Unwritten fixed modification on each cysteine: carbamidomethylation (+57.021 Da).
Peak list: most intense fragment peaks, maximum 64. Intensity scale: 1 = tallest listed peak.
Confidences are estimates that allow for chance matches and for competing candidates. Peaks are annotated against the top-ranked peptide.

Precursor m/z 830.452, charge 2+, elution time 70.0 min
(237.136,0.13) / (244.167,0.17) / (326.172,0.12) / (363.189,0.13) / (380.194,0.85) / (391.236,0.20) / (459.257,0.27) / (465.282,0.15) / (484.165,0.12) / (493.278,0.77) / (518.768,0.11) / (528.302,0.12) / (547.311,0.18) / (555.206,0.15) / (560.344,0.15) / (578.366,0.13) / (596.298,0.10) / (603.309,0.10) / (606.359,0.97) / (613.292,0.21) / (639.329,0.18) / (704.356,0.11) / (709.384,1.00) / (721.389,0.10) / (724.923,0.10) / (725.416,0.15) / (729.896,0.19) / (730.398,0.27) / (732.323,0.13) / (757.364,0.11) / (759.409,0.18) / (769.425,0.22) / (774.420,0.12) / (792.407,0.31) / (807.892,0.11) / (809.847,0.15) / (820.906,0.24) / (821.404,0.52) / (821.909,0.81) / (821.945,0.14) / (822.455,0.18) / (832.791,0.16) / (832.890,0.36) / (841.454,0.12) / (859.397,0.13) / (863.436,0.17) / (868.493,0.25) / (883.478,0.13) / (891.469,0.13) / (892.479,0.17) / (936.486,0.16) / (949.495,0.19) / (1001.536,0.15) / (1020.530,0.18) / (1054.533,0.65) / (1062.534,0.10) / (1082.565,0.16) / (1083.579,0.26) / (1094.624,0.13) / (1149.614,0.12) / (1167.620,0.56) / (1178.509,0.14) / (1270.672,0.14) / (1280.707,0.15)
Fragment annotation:
244.167	y2+
380.194	b3+
391.236	y3+
465.282	a4+
493.278	b4+
518.768	y8-H2O++
578.366	a5+
606.359	b5+
709.384	y11++
769.425	b6+
792.407	y6+
821.945	p-NH3++
868.493	b7+
891.469	y7+
1054.533	y8+
1083.579	b9+
1149.614	y9-H2O+
1167.620	y9+
1280.707	y10+
Interpretation: LEHLIYVNTWFPK
Match confidence: 99%
PTMs: none | Chemical formula: C82H118N18O19 | Bond coverage: 9 of 12 | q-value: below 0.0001

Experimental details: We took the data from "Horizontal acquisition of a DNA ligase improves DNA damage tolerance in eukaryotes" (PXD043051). Sample origin: Adineta vaga. Sample conditions: material: whole animal soluble protein extract. Digestion protease: trypsin. Tandem mass spectra were obtained on timsTOF Pro.